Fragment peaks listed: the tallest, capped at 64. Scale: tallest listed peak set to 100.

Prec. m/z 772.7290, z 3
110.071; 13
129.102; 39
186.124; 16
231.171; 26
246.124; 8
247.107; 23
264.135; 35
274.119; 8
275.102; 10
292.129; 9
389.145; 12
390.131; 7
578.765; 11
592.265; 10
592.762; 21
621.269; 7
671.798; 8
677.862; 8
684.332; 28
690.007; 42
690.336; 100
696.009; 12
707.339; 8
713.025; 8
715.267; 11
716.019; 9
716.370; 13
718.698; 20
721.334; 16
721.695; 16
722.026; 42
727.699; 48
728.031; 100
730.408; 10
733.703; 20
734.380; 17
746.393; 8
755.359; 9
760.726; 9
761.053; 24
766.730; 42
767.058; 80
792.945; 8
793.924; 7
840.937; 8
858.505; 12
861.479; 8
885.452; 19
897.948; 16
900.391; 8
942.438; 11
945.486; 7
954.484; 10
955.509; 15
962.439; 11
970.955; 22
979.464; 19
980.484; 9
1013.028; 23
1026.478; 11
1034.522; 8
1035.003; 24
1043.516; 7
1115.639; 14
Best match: QYDSTHGKFHGTVKAENGKLV
Confidence in the match: fairly confident
Calculated mass: 2315.1658 Da; Mass error: -0.3 ppm; Share of listed intensity explained: 41%; Cleavages seen: 9 of 20; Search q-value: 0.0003; Protein's organism: Homo sapiens; Observed mass: 2315.165 Da
Fragment ions: imm H (110.07); internal-GK (186.12); y(2) (231.17); a(2) (264.14); b(2)-H2O (274.12); b(2)-NH3 (275.10); b(2) (292.13); b(3)-H2O (389.15); b(3)-NH3 (390.13); b(10)-H2O^2 (592.27); b(10)-NH3^2 (592.76); b(11)-NH3^2 (621.27); b(12)-NH3^2 (671.80); b(6)-NH3 (715.27); b(13)-NH3^2 (721.33); y(7) (730.41); prec-H2O^3 (766.73); prec-NH3^3 (767.06); y(15)^2 (792.95); y(8) (858.51); y(16)^2 (861.48); b(8)-NH3 (900.39); b(17)-NH3^2 (942.44); y(18)^2 (955.51); b(18)-NH3^2 (970.96); b(18)^2 (979.46); y(19)^2 (1013.03); b(19)-NH3^2 (1035.00); b(19)^2 (1043.52); y(11) (1115.64)

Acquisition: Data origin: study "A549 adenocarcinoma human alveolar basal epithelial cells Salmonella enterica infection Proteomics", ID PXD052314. Species in the dataset: Escherichia coli and Homo sapiens. The sample: strain: A549; material: cells. The workflow contained no protease digestion step. These are HCD spectra acquired on Orbitrap Exploris 480.